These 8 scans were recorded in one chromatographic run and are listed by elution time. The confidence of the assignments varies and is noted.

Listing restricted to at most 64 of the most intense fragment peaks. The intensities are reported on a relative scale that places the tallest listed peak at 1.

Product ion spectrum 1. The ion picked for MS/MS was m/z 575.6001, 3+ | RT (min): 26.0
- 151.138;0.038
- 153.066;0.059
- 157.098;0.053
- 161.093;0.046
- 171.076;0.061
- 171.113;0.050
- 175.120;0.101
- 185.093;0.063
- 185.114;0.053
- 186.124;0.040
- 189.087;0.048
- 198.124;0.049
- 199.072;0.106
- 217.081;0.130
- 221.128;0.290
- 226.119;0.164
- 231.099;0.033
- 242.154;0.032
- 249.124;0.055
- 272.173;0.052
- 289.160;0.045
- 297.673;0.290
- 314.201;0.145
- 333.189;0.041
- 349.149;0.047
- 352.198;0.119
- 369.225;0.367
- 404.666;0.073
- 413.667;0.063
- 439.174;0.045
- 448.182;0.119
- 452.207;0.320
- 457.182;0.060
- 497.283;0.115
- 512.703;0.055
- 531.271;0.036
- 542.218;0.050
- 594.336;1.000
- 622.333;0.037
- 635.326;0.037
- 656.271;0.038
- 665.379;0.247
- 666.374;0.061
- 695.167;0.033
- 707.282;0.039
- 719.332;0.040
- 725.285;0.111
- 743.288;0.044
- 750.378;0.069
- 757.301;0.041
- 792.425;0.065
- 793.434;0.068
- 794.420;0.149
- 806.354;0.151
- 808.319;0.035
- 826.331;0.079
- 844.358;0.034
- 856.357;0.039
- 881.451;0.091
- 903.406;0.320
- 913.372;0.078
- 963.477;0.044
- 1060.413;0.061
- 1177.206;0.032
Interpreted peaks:
594.336,y5
369.225,y3
297.673,y5^2+
665.379,y6
226.119,int. PQ
794.420,y7
217.081,int. SE
352.198,y3-NH3
497.283,y4
725.285,b9-H2O
199.072,int. SE-H2O
175.120,y1
881.451,y8
826.331,b10-H2O
913.372,b11-H2O
171.076,int. ST-H2O
1060.413,b12
185.114,y3^2+
272.173,y2
542.218,b6
171.113,a2
198.124,int. PQ-CO
189.087,int. ST
161.093,int. ST-CO
289.160,y5-NH3^2+
743.288,b9
333.189,y6^2+
656.271,b8
844.358,b10
First choice: TPGNGDGGSTSEAPQPPR [0.99]
Calculated mass: 1723.7762 Da
Share of listed intensity explained: 58%
Source protein: Mortality factor 4-like protein 2 (MORF4L2, Q15014)

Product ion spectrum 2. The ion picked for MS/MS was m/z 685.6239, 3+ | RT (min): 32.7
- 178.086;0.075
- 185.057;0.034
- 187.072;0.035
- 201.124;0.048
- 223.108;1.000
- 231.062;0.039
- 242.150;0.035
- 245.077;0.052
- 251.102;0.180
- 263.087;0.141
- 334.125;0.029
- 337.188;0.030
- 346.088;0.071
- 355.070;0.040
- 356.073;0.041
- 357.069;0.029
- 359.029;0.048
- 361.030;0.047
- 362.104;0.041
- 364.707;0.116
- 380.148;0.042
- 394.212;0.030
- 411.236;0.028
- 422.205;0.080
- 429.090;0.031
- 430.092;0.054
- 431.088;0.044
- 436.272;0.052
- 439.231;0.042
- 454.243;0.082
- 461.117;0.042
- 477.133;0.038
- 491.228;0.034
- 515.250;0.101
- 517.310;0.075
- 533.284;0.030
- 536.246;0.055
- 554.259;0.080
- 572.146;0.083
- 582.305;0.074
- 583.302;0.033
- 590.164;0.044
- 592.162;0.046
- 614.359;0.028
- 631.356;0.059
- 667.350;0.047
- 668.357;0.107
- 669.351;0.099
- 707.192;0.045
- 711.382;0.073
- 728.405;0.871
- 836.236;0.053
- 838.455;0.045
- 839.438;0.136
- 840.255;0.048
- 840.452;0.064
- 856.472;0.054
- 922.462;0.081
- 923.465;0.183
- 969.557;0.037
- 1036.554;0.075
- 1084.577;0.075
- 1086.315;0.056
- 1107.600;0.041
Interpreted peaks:
223.108,a2
728.405,y5
251.102,b2
839.438,y6-NH3
364.707,y5^2+
454.243,int. PNK[GG]
1084.577,y8
517.310,y3
582.305,int. QPNK[GG]
711.382,y5-NH3
346.088,int. DDD
631.356,y4
1086.315,b9
856.472,y6
245.077,int. ED
840.255,b7
380.148,b3
461.117,int. DDDD
362.104,int. DDM
231.062,int. DD
477.133,int. DDDM
969.557,y7
242.150,int. LQ
First choice: SYEDDDDMDLQPNK[GG]QK [0.80]; SYEDDDDMDLQPNKQK[GG] [0.20]
Positional isomers that this scan does not fully resolve.
Source protein: Mini-chromosome maintenance complex-binding protein (MCMBP, Q9BTE3)

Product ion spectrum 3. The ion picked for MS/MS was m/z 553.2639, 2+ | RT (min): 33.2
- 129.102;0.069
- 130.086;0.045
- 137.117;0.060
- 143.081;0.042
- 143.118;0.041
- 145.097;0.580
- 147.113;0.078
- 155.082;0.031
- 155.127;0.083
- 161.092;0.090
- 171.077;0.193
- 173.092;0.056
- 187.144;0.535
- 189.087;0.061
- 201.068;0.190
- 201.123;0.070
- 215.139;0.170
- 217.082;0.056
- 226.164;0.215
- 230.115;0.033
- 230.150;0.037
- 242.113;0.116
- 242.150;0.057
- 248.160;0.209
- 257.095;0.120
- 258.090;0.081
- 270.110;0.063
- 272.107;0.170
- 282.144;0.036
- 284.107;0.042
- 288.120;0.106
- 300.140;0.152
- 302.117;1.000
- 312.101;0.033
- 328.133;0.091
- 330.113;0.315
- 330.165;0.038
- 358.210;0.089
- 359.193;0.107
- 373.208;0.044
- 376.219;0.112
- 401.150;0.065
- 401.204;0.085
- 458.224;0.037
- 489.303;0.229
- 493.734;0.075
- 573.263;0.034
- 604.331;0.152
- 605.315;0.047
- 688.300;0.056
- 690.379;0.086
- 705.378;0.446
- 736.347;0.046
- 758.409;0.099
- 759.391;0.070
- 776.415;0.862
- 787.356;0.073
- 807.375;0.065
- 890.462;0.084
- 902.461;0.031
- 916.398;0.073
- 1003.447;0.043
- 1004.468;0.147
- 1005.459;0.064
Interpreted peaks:
302.117,a2
776.415,y7
145.097,int. AT-CO
705.378,y6
330.113,b2
489.303,y4
248.160,y2
604.331,y5
1004.468,y8
376.219,y3
359.193,y3-NH3
288.120,int. ATD
758.409,y7-H2O
358.210,y3-H2O
401.204,int. ATDL
147.113,y1
493.734,y8-H2O^2+
759.391,y7-NH3
129.102,y1-H2O
401.150,b3
270.110,int. ATD-H2O
189.087,int. TD-CO
242.150,int. LQ
217.082,int. TD
173.092,int. AT
130.086,y1-NH3
330.165,int. TDL
230.150,y2-H2O
458.224,int. TDLQ
312.101,b2-H2O
230.115,int. QT
155.082,int. AT-H2O
First choice: TC[+125.0477]ATDLQTK [0.90]
Source protein: 3'(2'),5'-bisphosphate nucleotidase 1 (BPNT1, O95861)

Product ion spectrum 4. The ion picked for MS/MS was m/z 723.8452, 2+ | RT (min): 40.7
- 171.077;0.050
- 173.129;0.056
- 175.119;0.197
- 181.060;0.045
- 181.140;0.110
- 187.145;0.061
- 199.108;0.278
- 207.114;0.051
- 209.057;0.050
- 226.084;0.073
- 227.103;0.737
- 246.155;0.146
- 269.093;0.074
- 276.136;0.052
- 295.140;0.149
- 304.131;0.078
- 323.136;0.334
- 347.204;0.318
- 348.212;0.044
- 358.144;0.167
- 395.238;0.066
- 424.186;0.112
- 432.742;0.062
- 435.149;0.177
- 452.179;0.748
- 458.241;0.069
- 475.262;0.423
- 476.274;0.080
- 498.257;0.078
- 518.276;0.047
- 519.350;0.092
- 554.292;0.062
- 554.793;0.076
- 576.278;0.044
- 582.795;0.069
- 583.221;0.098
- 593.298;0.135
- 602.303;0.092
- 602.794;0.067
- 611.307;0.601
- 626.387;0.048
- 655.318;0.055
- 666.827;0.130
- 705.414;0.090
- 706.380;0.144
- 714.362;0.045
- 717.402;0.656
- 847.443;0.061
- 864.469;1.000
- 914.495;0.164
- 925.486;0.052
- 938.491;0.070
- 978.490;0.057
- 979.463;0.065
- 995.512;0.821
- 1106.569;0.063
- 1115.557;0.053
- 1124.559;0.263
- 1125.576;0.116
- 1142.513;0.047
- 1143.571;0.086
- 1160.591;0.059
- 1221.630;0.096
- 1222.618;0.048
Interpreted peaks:
864.469,y6
995.512,y7
452.179,b4
227.103,int. PE
717.402,y5
611.307,y9^2+
475.262,y4
323.136,b3
347.204,y3
199.108,int. PE-CO
1124.559,y8
175.119,y1
435.149,b4-NH3
358.144,int. PEM
295.140,a3
246.155,y2
424.186,a4
583.221,b5
602.303,y9-H2O^2+
498.257,y7^2+
226.084,b2
458.241,y4-NH3
602.794,y9-NH3^2+
432.742,y6^2+
847.443,y6-NH3
978.490,y7-NH3
209.057,b2-NH3
518.276,int. FK[GG]Q
First choice: [Gln->pyro-Glu]-QNPEMFK[GG]QTAR [0.99]
Calculated mass: 1445.6721 Da
Share of listed intensity explained: 75%
Source protein: Ubiquitin-conjugating enzyme E2 K (UBE2K, P61086)

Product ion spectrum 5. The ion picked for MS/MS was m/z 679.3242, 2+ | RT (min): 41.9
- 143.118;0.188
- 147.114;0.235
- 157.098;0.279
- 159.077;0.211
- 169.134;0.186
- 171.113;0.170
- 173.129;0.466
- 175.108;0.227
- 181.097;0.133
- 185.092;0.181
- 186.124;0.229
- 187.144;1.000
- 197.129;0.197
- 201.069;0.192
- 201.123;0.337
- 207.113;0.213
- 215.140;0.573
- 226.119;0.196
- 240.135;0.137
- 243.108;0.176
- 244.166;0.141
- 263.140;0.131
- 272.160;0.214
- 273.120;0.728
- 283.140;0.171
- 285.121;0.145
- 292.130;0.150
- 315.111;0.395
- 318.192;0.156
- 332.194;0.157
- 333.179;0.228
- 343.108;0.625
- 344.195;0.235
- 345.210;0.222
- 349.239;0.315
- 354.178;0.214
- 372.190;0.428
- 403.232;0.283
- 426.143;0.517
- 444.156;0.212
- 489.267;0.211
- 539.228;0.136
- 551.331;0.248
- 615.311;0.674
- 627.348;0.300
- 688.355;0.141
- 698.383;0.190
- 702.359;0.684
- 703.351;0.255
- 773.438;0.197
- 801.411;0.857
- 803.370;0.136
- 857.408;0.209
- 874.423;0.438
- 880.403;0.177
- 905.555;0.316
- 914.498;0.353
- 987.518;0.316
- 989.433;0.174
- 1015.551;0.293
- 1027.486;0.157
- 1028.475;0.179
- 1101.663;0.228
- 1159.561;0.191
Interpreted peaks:
801.411,y9
615.311,y7
343.108,b2
426.143,b3-H2O
315.111,a2
914.498,y10
201.123,y2-NH3
1015.551,y11
403.232,y5
147.114,y1
444.156,b3
332.194,y4
539.228,b4-H2O
First choice: NC[+125.0477]TIVSPDAGGAK [0.90]
Source protein: Ribose-phosphate pyrophosphokinase 1 (PRPS1, P60891)

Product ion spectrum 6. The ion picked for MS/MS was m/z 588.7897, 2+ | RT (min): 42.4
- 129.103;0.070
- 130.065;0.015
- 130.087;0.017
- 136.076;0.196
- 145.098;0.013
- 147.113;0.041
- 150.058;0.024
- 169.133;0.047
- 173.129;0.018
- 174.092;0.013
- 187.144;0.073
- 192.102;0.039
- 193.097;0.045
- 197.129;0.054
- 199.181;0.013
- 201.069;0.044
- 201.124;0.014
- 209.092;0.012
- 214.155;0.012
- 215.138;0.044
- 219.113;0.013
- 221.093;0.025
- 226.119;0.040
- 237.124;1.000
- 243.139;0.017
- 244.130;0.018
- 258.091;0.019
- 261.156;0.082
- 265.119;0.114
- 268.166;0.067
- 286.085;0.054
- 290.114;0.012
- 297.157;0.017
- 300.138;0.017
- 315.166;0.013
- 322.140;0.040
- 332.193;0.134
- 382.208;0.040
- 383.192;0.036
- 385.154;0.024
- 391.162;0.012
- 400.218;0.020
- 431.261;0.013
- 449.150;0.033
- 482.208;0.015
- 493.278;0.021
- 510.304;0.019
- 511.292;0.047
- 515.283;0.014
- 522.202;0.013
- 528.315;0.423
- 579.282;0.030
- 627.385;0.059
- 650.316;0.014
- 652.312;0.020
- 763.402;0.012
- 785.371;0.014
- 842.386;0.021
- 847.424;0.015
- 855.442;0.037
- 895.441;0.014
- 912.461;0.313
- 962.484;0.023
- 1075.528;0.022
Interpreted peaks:
237.124,a2
528.315,y5
912.461,y8
136.076,imm. Y
332.193,y3
265.119,b2
261.156,y2
129.103,y1-H2O
268.166,int. PVA
627.385,y6
197.129,int. VP
286.085,int. GC[+125.0477]
169.133,int. VP-CO
511.292,y5-NH3
193.097,int. YG-CO
147.113,y1
322.140,b3
382.208,int. PVAN
855.442,y7
449.150,int. YGC[+125.0477]
221.093,int. YG
385.154,int. GC[+125.0477]V
1075.528,y9
258.091,int. GC[+125.0477]-CO
244.130,y2-NH3
130.087,y1-NH3
482.208,int. GC[+125.0477]VP
895.441,y8-NH3
431.261,y4
315.166,y3-NH3
First choice: TYGC[+125.0477]VPVANK [0.90]
Source protein: Sperm-associated antigen 7 (SPAG7, O75391)

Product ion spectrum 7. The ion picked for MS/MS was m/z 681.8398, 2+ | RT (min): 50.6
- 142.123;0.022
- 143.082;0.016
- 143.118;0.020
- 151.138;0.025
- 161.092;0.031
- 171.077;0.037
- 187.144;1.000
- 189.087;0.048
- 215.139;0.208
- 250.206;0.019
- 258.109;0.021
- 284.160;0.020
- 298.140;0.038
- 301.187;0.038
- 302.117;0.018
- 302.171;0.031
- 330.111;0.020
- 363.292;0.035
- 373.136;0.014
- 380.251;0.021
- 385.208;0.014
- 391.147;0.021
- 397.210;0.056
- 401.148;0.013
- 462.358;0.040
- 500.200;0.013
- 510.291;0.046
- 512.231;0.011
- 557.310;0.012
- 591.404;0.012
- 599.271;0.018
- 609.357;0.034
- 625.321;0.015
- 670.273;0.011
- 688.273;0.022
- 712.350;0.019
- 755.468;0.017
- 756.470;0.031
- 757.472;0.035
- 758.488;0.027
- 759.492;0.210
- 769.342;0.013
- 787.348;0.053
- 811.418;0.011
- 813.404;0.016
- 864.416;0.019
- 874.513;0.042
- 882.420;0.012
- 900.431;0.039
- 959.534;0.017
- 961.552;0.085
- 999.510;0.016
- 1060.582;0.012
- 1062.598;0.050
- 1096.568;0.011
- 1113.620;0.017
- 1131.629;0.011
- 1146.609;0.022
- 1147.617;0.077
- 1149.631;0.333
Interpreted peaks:
301.187,y3
284.160,y3-NH3
330.111,b2
302.117,a2
401.148,b3
882.420,b8-NH3
First choice: TC[+125.0477]AAQLVSYPGK [0.90]
Source protein: Nuclear cap-binding protein subunit 1 (NCBP1, Q09161)

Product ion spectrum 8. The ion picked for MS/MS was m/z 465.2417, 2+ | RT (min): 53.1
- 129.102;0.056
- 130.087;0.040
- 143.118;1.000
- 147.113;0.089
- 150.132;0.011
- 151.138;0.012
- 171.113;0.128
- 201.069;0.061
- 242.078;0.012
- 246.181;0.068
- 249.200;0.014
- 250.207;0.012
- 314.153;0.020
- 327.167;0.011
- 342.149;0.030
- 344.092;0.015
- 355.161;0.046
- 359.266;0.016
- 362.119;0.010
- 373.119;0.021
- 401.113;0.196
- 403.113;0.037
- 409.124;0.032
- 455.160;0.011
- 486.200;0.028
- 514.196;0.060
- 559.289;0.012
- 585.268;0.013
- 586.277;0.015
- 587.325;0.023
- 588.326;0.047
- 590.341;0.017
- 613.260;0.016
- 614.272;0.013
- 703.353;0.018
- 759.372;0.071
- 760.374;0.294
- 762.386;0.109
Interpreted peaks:
143.118,a2
401.113,int. GDC[+125.0477]
171.113,b2
147.113,y1
759.372,y6
246.181,y2
514.196,int. LGDC[+125.0477]
129.102,y1-H2O
130.087,y1-NH3
342.149,int. C[+125.0477]L
587.325,y4
314.153,int. C[+125.0477]L-CO
359.266,y3
344.092,int. DC[+125.0477]
First choice: GLGDC[+125.0477]LVK [0.90]

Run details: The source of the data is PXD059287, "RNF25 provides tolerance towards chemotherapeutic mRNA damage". The sample was prepared from Homo sapiens. SILAC HAP1 lysates (RIPA, 500 mM NaCl, sonication) pooled 1:1:1, acetone precipitated, trypsin digested; diGly antibody or TiO2 enrichment, SCX fractionation, StageTips; nanoLC C18 55 cm, DDA top15 HCD on Orbitrap. Sample details: strain: HAP1; material: cells; dose: 5 µM; time: 4 hours; extract: diGly (ubiquitin remnant) peptide enrichment. Digestion protease: trypsin. Acquisition details: instrument Q Exactive Plus, fragmentation HCD.